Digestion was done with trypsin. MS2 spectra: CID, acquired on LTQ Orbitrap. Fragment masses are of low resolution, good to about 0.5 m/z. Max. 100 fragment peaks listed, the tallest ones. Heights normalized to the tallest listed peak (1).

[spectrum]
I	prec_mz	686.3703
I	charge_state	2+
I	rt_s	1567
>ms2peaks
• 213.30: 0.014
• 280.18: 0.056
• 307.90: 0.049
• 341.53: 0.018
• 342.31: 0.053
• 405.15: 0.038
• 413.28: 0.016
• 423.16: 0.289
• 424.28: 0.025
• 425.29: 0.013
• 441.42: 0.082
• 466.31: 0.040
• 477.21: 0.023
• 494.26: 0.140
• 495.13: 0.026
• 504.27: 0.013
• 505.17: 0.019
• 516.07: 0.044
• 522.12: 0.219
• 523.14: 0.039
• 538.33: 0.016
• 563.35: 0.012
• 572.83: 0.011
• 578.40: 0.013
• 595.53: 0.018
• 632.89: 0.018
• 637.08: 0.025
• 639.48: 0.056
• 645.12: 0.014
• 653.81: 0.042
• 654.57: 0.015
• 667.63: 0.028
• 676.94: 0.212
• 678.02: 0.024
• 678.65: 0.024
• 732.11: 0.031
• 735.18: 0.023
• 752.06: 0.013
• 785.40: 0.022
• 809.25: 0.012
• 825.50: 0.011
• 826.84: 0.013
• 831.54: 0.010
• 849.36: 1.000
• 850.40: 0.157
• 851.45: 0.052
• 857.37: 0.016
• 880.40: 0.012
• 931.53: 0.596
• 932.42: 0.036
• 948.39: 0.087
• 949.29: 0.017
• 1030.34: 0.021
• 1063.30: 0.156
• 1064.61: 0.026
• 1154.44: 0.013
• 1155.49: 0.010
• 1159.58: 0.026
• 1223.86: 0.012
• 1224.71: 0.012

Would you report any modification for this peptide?
Yes: oxidation on M10.

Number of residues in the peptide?
It has 13 residues.

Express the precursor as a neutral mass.
Take the m/z, subtract 1.00728, multiply what remains by 2, and you get 1370.726 Da.

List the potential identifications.
IVEVPVGDAM(+15.99)IGR, confident

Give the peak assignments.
{"931.53": "y(9)", "466.31": "y(9)++", "516.07": "y(10)++ +V", "1159.58": "y(11) +E", "342.31": "b(3) +IVE", "441.42": "b(4) +V", "423.16": "b(4)-H2O", "424.28": "b(4)-H2O isotope", "932.42": "y(9) isotope"}

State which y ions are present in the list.
y9, y10 and y11.

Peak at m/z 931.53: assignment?
m/z 931.53 is assigned as y(9), that is, the last 9 residues (PVGDAMIGR), charge 1+.

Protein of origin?
ATP synthase subunit alpha (atpA_2, A0A1F2PFK5, Acetobacterium wieringae), residues 94 to 106.

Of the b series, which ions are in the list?
b3 and b4.